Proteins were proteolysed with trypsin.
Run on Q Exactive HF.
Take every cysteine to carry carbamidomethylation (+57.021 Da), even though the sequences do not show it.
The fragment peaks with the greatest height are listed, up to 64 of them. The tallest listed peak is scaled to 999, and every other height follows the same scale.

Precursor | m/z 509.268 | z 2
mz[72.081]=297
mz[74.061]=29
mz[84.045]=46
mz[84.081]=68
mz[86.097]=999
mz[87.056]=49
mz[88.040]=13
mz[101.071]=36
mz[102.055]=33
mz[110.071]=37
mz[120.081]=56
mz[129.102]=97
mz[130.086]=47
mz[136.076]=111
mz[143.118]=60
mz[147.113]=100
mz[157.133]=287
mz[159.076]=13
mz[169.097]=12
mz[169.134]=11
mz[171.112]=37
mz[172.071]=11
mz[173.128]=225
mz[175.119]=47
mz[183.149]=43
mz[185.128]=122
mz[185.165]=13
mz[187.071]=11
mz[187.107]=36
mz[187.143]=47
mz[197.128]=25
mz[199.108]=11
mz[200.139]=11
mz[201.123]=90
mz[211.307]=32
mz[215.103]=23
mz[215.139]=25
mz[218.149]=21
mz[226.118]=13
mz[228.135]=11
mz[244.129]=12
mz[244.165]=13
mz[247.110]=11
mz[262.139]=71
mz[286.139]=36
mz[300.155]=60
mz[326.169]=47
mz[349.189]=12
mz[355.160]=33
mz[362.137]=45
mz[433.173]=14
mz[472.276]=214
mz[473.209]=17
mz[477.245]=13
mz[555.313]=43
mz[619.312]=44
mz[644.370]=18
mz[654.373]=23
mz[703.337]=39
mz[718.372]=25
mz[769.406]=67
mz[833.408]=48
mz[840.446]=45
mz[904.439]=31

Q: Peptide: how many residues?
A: Its length is 9 residues.

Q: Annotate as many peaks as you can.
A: 147.113 (y1), 262.139 (y2), 472.276 (y4), 619.312 (y5), 833.408 (y7), 904.439 (y8), 185.128 (b2), 300.155 (b3), 129.102 (y1-H2O), 130.086 (y1-NH3), 244.129 (y2-H2O), 555.313 (y5-CH4SO), 654.373 (y6-CH4SO), 769.406 (y7-CH4SO), 840.446 (y8-CH4SO), 157.133 (a2), 159.076 (int. AD-CO), 187.071 (int. AD), 187.107 (int. DV-CO), 215.103 (int. DV), 247.110 (int. VM[+15.9949]), 286.139 (int. ADV), 326.169 (int. PID), 362.137 (int. DVM[+15.9949]), 433.173 (int. ADVM[+15.9949]), 473.209 (int. M[+15.9949]PID), 72.081 (imm V), 84.081 (imm K-NH3), 86.097 (imm L/I), 88.040 (imm D)

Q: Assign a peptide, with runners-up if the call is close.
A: LADVM[+15.9949]PIDK, firm

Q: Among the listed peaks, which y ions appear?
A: y1, y2, y4, y5, y7 and y8.

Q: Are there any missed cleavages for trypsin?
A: None.

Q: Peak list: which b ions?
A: b2 and b3.

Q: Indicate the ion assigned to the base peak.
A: The peak at m/z 86.097 is assigned to imm L/I, which represents the immonium ion of leucine or isoleucine.